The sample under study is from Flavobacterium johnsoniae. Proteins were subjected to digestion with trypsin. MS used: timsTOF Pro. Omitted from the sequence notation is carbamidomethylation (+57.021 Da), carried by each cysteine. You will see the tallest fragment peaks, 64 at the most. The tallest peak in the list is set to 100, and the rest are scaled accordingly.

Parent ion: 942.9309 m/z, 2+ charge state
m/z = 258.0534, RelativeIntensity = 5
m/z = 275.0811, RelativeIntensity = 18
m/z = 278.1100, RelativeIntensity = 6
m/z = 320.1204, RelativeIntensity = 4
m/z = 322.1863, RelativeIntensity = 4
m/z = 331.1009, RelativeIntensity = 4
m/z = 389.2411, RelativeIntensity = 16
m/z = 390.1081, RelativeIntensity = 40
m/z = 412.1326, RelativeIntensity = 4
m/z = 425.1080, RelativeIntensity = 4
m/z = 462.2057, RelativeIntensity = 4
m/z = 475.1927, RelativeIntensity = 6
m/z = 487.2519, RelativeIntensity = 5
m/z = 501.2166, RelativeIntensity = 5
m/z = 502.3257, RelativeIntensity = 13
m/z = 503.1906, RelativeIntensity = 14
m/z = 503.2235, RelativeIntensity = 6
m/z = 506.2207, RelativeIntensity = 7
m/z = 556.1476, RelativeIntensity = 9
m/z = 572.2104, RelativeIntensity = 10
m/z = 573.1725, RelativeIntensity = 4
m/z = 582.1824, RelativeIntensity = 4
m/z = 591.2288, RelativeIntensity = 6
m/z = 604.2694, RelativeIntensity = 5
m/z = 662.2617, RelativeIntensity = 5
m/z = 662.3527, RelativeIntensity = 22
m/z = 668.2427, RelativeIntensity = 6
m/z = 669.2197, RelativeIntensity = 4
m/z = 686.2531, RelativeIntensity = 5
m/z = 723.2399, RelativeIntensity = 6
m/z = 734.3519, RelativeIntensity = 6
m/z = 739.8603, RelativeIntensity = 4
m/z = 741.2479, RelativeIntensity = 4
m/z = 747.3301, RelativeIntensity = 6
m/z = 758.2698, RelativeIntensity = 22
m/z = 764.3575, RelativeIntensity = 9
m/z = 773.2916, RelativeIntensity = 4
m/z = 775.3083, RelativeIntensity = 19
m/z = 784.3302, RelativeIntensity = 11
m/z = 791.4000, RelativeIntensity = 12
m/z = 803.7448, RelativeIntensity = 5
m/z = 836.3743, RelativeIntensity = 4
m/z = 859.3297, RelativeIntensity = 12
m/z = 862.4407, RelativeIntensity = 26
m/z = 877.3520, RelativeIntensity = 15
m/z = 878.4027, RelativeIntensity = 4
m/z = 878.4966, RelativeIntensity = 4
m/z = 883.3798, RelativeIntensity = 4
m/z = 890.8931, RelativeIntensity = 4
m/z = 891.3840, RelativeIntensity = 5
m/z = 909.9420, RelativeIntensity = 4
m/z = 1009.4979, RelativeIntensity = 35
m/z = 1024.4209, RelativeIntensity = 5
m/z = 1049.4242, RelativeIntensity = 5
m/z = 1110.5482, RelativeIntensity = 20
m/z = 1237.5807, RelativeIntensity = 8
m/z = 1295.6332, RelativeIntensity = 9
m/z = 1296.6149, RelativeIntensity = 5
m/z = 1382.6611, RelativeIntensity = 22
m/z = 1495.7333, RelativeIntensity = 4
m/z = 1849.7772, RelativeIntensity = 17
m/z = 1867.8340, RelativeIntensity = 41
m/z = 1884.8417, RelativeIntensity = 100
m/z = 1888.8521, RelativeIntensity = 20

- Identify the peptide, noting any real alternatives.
  NCDLSNATFAECILEK, confident, 99%

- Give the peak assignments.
  b(2)-NH3 at 258.0534, b(2) at 275.0811, y(3) at 389.2411, b(3) at 390.1081, y(4) at 502.3257, b(4) at 503.1906, b(5)-H2O at 572.2104, y(5) at 662.3527, b(6)-H2O at 686.2531, y(13)-NH3(2+) at 739.8603, b(7)-NH3 at 758.2698, b(7) at 775.3083, y(6) at 791.4000, b(8)-NH3 at 859.3297, y(7) at 862.4407, y(8) at 1009.4979, y(9) at 1110.5482, y(11) at 1295.6332, y(12) at 1382.6611, y(13) at 1495.7333, parent at 1884.8417

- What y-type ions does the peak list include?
  y3, y4, y5, y6, y7, y8, y9, y11, y12 and y13.

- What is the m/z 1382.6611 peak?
  For m/z 1382.6611, the assignment is y(12): the last 12 residues (SNATFAECILEK), charge 1+.